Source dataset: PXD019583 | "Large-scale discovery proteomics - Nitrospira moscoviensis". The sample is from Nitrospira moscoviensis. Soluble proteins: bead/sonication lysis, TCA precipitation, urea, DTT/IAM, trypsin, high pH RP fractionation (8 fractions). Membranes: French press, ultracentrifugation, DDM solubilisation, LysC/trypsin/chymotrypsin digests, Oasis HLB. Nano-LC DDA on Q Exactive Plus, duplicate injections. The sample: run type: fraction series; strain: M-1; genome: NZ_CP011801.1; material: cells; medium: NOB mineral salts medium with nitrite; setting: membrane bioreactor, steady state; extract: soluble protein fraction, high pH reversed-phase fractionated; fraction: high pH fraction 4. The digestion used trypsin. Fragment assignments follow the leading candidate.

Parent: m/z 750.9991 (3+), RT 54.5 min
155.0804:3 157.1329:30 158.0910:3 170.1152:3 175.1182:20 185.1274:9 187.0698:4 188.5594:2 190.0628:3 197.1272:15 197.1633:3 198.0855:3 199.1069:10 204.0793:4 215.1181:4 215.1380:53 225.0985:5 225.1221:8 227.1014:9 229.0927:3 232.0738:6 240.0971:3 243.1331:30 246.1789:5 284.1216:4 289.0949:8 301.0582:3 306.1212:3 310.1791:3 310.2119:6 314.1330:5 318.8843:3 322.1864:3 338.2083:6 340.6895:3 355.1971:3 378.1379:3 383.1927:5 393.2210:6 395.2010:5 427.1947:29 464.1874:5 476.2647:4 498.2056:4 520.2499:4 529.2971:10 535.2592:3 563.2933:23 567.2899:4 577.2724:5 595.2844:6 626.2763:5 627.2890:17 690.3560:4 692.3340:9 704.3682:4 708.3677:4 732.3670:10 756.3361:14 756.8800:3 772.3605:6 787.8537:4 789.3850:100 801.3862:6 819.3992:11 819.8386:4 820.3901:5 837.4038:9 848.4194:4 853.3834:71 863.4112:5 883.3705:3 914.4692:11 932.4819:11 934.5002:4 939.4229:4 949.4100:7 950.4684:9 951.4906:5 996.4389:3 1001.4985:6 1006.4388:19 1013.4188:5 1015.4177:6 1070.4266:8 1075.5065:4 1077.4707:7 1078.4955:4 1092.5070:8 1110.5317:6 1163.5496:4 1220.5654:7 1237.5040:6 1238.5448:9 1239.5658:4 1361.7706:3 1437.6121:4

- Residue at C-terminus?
  Arginine, i.e. R.

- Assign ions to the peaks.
  175.12 → y1
322.19 → y2
393.22 → y3
627.29 → y5
756.34 → y6
853.38 → y7
427.19 → y7²⁺
1013.42 → y8
1070.43 → y9
819.84 → y14²⁺
243.13 → b2
837.40 → b7
1110.53 → b9
158.09 → y1-NH3
563.29 → y5-CH4SO
692.33 → y6-CH4SO
789.39 → y7-CH4SO
949.41 → y8-CH4SO
498.21 → y8-H2O²⁺
1006.44 → y9-CH4SO
1077.47 → y10-CH4SO
1237.50 → y11-CH4SO
1437.61 → y13-CH4SO
225.12 → b2-H2O
338.21 → b3-H2O
732.37 → b6-H2O
819.40 → b7-H2O
820.39 → b7-NH3
932.48 → b8-H2O
1092.51 → b9-H2O
1163.55 → b10-H2O
1220.57 → b11-H2O
215.14 → a2
199.11 → PE-CO internal
204.08 → C[Carbamidomethyl]A-CO internal
225.10 → HS internal
227.10 → PE internal
232.07 → C[Carbamidomethyl]A internal
289.09 → C[Carbamidomethyl]AG internal
314.13 → PES internal

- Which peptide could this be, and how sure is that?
  * ELIEQHSLC[Carbamidomethyl]AGC[Carbamidomethyl]PESM[Oxidation]AFR (prob. 99%)